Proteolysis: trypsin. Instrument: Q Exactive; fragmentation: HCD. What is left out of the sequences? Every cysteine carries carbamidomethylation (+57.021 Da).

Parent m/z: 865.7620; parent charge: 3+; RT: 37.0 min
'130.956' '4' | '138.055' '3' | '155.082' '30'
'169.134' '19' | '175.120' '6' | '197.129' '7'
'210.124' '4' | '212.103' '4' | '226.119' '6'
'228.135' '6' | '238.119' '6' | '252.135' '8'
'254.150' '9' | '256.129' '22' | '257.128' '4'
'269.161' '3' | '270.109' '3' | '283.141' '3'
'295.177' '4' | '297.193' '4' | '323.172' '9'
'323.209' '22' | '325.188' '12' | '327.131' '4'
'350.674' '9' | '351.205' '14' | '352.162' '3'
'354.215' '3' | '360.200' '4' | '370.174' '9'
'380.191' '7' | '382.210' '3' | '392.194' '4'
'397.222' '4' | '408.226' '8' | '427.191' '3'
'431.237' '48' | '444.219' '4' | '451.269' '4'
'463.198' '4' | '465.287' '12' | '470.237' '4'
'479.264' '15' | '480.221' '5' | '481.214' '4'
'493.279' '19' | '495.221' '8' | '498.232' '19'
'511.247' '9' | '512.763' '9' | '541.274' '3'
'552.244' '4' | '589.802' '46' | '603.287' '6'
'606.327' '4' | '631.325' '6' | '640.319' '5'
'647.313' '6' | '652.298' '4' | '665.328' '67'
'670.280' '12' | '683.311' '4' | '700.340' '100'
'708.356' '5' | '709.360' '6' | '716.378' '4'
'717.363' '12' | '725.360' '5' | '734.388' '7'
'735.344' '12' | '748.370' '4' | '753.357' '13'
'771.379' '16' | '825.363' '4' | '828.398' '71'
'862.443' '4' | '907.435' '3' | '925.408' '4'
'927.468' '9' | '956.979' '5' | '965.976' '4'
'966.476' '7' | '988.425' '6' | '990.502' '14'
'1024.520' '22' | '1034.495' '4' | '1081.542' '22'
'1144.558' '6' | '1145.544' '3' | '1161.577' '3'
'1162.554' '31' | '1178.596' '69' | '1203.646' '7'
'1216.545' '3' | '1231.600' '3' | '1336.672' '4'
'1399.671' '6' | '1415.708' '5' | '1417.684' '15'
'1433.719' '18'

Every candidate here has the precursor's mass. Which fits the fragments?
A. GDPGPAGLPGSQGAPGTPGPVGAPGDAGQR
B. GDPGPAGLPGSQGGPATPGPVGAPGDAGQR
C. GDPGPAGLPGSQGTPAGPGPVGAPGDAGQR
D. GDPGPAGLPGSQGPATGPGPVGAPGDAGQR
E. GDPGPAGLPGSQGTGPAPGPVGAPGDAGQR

A = GDPGPAGLPGSQGAPGTPGPVGAPGDAGQR. Matches among the b and y ions: 28 for A, 24 for B, 23 for C, 24 for D and 23 for E.

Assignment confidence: 99%
Marked peaks: 155.082 -> int(PG); 169.134 -> int(PV-CO); 175.120 -> y1; 197.129 -> int(PV); 226.119 -> int(GPA); 228.135 -> int(VGA); 238.119 -> int(PGT-H2O); 252.135 -> int(PGP); 254.150 -> int(GPV); 256.129 -> int(PGT); 257.128 -> int(QGA); 270.109 -> b3; 283.141 -> int(GPAG); 323.172 -> int(PGPA); 325.188 -> int(GLPG); 327.131 -> b4; 350.674 -> y7 2+; 351.205 -> int(PGPV); 360.200 -> y3; 370.174 -> int(PGSQ); 380.191 -> int(PGPAG); 408.226 -> int(PGPVG); 431.237 -> y4; 479.264 -> int(PGPVGA); 493.279 -> int(PGPAGL); 495.221 -> b6; 498.232 -> int(PGSQGA); 512.763 -> y11 2+; 541.274 -> y12 2+; 552.244 -> b7; 589.802 -> y13 2+; 603.287 -> y6; 631.325 -> y14-H2O 2+; 640.319 -> y14 2+; 647.313 -> b8-H2O; 665.328 -> b8; 683.311 -> y7-NH3; 700.340 -> y7; 708.356 -> y16-H2O 2+; 717.363 -> y16 2+; 771.379 -> y8; 828.398 -> y9; 927.468 -> y10; 956.979 -> y22-H2O 2+; 965.976 -> y22 2+; 966.476 -> y22 2+ M+1; 1024.520 -> y11; 1034.495 -> b12; 1081.542 -> y12; 1161.577 -> y13-NH3; 1162.554 -> b14; 1178.596 -> y13; 1336.672 -> y15; 1399.671 -> b17-H2O; 1415.708 -> y16-H2O; 1417.684 -> b17; 1433.719 -> y16